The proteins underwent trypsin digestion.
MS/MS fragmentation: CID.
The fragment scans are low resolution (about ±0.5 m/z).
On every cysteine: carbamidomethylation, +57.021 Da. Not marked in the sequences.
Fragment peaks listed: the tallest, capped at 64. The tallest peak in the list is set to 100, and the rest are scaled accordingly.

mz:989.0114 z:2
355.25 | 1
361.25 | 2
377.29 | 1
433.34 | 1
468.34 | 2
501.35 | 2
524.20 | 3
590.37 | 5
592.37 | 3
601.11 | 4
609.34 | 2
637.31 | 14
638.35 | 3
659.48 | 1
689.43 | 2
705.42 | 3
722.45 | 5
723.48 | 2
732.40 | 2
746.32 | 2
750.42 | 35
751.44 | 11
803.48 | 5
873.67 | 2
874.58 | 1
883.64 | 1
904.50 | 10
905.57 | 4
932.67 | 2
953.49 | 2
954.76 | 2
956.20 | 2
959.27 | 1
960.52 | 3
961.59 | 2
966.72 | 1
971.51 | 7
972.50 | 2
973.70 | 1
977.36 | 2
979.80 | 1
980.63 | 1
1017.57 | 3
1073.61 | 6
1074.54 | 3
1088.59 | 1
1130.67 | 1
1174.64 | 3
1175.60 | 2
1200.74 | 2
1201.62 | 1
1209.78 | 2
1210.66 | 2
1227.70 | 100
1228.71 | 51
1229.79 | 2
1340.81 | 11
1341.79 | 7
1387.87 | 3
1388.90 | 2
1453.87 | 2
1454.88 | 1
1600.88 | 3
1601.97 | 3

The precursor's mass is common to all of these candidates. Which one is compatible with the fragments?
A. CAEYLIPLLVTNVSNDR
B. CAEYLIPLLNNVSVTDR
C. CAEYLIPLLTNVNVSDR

Candidate C: CAEYLIPLLTNVNVSDR.

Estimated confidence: 0.99
Ions assigned: 590.37 -> y5; 689.43 -> y6; 803.48 -> y7; 904.50 -> y8; 1017.57 -> y9; 1227.70 -> y11; 1340.81 -> y12; 524.20 -> b4; 637.31 -> b5; 750.42 -> b6; 960.52 -> b8; 1073.61 -> b9; 1174.64 -> b10; 1387.87 -> b12; 1600.88 -> b14; 732.40 -> b6-H2O; 722.45 -> a6; 638.35 -> b5 M+1; 751.44 -> b6 M+1; 905.57 -> y8 M+1; 961.59 -> b8 M+1; 1074.54 -> b9 M+1; 1175.60 -> b10 M+1; 1228.71 -> y11 M+1; 1341.79 -> y12 M+1; 1388.90 -> b12 M+1; 1601.97 -> b14 M+1